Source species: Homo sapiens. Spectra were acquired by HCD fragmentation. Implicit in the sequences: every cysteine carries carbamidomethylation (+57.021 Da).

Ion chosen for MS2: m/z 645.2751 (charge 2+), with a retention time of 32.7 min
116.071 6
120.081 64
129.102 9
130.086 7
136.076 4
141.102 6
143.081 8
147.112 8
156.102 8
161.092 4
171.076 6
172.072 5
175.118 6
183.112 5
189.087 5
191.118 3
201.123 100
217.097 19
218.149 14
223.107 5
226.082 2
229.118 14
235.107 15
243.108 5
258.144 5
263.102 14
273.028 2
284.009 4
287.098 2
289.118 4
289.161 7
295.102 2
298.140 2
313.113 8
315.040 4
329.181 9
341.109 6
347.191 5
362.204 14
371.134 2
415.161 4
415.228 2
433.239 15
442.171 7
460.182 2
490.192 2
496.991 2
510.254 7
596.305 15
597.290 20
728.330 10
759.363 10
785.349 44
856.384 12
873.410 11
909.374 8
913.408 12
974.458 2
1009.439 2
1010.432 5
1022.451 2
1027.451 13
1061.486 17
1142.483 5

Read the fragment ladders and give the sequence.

Precursor m/z 645.2751 at 2+ works out to 1288.536 Da neutral mass.

y-ion ladder, read starting at the C-terminus, from H2O plus a proton (19.018):
y1 147.112: +128.094 = K
y2 218.149: +71.037 = A
y3 347.191: +129.042 = E
y4 510.254: +163.063 = Y
y5 597.290: +87.036 = S
y6 728.330: +131.040 = M
y7 785.349: +57.019 = G
y8 856.384: +71.035 = A
y9 913.408: +57.024 = G
y10 1027.451: +114.043 = N
y11 1142.483: +115.032 = D
Taking the last y ion from MH+ leaves 147.06 = F

Match = FDNGAGMSYEAK, mass (calc.) = 1288.539 Da.

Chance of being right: 99%
Explained peaks: F immonium at 120.081, y1-18 at 129.102, y1-17 at 130.086, Y immonium at 136.076, y1 at 147.112, internal NG at 172.072, y2-17 at 201.123, y2 at 218.149, a2 at 235.107, internal NGA at 243.108, b2 at 263.102, internal DNG at 287.098, y3-18 at 329.181, y3 at 347.191, y4 at 510.254, y5 at 597.290, y6 at 728.330, y7 at 785.349, y8 at 856.384, y9 at 913.408, y10-18 at 1009.439, y10-17 at 1010.432, y10 at 1027.451, y11 at 1142.483